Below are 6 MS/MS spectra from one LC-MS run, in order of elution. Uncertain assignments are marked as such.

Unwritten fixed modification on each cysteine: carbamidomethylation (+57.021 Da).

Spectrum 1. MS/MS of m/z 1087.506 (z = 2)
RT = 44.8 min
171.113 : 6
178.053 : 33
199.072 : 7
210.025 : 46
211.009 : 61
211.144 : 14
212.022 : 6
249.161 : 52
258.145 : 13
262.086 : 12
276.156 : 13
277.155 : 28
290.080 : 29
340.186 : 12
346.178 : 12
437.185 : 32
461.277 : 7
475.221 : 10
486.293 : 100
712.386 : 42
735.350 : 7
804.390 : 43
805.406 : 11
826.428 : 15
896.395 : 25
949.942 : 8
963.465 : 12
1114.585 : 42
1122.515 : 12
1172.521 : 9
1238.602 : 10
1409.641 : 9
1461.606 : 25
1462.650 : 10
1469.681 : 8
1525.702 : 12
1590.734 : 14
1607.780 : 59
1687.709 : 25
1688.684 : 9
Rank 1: LYCEPTGNFQHNPEPLEK picked at isotope +1, 90%
Modified residues: only the fixed ones
Calculated mass: 2171.9946 Da
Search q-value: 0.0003
Observed mass: 2172.997 Da (M+1 peak)
Fragment annotation: 276.156 -> y2 +EK | 486.293 -> y4 +PL | 712.386 -> y6 +PE | 826.428 -> y7 +N | 1238.602 -> y10 +FQH | 1607.780 -> y14 | 804.390 -> y14++ | 277.155 -> b2 +LY | 437.185 -> b3 +C | 1461.606 -> b12 | 1687.709 -> b14 +PE | 258.145 -> y2-H2O | 1590.734 -> y14-NH3 | 249.161 -> a2 | 211.144 -> int. PL | 262.086 -> int. CE-CO | 290.080 -> int. CE | 340.186 -> int. EPL

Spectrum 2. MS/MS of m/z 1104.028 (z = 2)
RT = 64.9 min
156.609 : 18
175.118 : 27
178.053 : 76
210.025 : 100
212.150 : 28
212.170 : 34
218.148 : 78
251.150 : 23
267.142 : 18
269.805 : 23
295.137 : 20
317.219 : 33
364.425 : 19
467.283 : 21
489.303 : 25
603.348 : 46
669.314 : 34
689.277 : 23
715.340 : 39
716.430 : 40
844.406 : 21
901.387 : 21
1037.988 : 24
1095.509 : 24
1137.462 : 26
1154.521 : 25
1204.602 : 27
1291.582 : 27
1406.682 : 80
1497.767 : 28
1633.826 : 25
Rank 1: MPGSAENLSDCNTILNTAVAK picked at isotope +1, 90%
Modified residues: only the fixed ones
Calculated mass: 2205.0406 Da
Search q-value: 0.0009
Observed mass: 2206.041 Da (M+1 peak)
Fragment annotation: 218.148 -> y2 +AK | 317.219 -> y3 +V | 489.303 -> y5 +TA | 603.348 -> y6 +N | 716.430 -> y7 +L | 1406.682 -> y13 | 1633.826 -> y15 +NL | 1037.988 -> y20++

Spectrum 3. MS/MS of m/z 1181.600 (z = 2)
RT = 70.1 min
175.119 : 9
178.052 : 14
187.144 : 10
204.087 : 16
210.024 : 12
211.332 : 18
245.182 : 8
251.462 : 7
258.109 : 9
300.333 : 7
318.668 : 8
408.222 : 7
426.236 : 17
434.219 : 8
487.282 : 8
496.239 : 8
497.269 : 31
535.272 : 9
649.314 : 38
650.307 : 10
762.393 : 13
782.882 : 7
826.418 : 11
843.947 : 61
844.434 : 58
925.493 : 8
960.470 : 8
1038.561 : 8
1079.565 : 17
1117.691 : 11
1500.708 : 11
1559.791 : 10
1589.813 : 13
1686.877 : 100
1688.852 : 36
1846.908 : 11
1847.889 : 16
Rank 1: TLGTAACPPYHIAFVIGGTSAEK picked at isotope +1, 90%
Modified residues: only the fixed ones
Calculated mass: 2360.1835 Da
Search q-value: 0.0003
Observed mass: 2361.185 Da (M+1 peak)
Fragment annotation: 434.219 -> y4 | 535.272 -> y5 +T | 649.314 -> y7 +GG | 762.393 -> y8 +I | 1079.565 -> y11 +AFV | 1589.813 -> y15 | 1686.877 -> y16 +P | 843.947 -> y16++ | 1846.908 -> y17 +C | 1500.708 -> b14 | 844.434 -> y9-NH3 | 426.236 -> b5-H2O | 497.269 -> b6-H2O | 187.144 -> a2

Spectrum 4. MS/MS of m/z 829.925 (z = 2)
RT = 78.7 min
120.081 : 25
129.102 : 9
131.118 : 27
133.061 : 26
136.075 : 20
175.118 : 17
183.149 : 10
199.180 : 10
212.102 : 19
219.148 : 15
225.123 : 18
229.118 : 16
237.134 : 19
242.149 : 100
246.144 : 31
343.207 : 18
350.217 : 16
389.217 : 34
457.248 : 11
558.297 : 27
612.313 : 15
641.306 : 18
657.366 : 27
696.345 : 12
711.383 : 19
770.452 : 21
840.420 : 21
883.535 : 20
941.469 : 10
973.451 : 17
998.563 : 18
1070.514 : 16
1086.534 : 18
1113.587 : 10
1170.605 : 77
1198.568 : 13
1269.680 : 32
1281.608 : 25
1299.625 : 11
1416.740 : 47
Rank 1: VHLFDVETEQTILN picked at isotope +1, 99%
Modified residues: none
Calculated mass: 1656.8359 Da
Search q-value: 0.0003
Observed mass: 1657.835 Da (M+1 peak)
Fragment annotation: 133.061 -> y1 +N | 246.144 -> y2 +L | 237.134 -> b2 +VH | 350.217 -> b3 +L | 612.313 -> b5 +FD | 711.383 -> b6 +V | 840.420 -> b7 +E | 941.469 -> b8 +T | 1070.514 -> b9 +E | 1198.568 -> b10 +Q | 1299.625 -> b11 +T | 229.118 -> y2-NH3 | 1281.608 -> b11-H2O | 641.306 -> b11-H2O++ | 120.081 -> imm(F)

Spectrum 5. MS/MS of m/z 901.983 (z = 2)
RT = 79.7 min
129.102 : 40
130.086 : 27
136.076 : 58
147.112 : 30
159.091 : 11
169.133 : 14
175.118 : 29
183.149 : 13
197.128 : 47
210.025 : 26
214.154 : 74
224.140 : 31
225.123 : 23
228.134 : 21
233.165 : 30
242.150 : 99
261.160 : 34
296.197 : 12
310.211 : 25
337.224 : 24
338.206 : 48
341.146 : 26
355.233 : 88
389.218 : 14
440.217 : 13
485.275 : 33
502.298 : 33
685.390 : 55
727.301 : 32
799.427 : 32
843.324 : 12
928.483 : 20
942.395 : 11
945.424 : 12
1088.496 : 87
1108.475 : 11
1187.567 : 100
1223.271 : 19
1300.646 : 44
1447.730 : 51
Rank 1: QLIFIVCENPQDVVK picked at isotope +1, 99%
Modified residues: only the fixed ones
Calculated mass: 1800.9444 Da
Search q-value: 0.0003
Observed mass: 1801.951 Da (M+1 peak)
Fragment annotation: 147.112 -> y1 +K | 685.390 -> y6 | 799.427 -> y7 +N | 928.483 -> y8 +E | 1088.496 -> y9 +C | 1187.567 -> y10 +V | 1300.646 -> y11 +I | 1447.730 -> y12 +F | 242.150 -> b2 +QL | 355.233 -> b3 +I | 502.298 -> b4 +F | 129.102 -> y1-H2O | 130.086 -> y1-NH3 | 224.140 -> b2-H2O | 225.123 -> b2-NH3 | 337.224 -> b3-H2O | 338.206 -> b3-NH3 | 485.275 -> b4-NH3 | 214.154 -> a2 | 233.165 -> int. IF-CO | 261.160 -> int. IF | 341.146 -> int. ENP

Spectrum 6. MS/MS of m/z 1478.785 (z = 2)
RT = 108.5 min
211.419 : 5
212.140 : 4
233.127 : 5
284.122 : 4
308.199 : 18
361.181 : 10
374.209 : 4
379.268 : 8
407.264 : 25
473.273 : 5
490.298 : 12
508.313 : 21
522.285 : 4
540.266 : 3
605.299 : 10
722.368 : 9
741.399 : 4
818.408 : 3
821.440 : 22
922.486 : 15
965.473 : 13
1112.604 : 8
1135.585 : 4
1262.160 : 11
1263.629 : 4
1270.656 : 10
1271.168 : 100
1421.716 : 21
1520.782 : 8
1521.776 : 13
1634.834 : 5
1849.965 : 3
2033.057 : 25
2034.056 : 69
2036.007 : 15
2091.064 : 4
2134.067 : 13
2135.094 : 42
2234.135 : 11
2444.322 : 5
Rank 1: DLGEPPLVTPSSQIVGTQAVFNVLMGER picked at isotope +2, 65% or DLGEPPLVTPSSQ[+0.9840]IVGTQAVFNVLMGER picked at isotope +1, 25%
Either deamidation, or the instrument picked a heavier isotope.
Observed mass: 2955.555 Da (M+2 peak)
Fragment annotation (first sequence): 361.181 -> y3 +GER | 605.299 -> y5 +LM | 818.408 -> y7 +NV | 965.473 -> y8 +F | 1135.585 -> y10 +AV | 1263.629 -> y11 +Q | 1421.716 -> y13 +GT | 1520.782 -> y14 +V | 2033.057 -> y19 | 2134.067 -> y20 +T | 1270.656 -> y24++ | 722.368 -> b7 | 821.440 -> b8 +V | 922.486 -> b9 +T | 1262.160 -> y24-NH3++ | 2234.135 -> b22-NH3 | 284.122 -> int. GEP | 407.264 -> int. PPLV | 508.313 -> int. PPLVT | 1271.168 -> y24++ isotope | 1521.776 -> y14 isotope | 2034.056 -> y19 isotope

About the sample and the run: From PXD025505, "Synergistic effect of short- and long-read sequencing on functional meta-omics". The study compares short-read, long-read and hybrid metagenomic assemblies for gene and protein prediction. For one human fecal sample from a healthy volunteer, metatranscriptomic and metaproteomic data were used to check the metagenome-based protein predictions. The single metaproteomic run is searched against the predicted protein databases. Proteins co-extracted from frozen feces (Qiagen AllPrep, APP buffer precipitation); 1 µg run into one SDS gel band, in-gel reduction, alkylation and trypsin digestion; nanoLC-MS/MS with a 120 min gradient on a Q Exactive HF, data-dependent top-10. Recorded for this sample: organism: human gut metagenome; material: feces; clinical group: healthy; extract: protein fraction from sequential DNA/RNA/protein extraction, in-gel tryptic digest. Digestion protease: trypsin. The measurements were made on Q Exactive HF.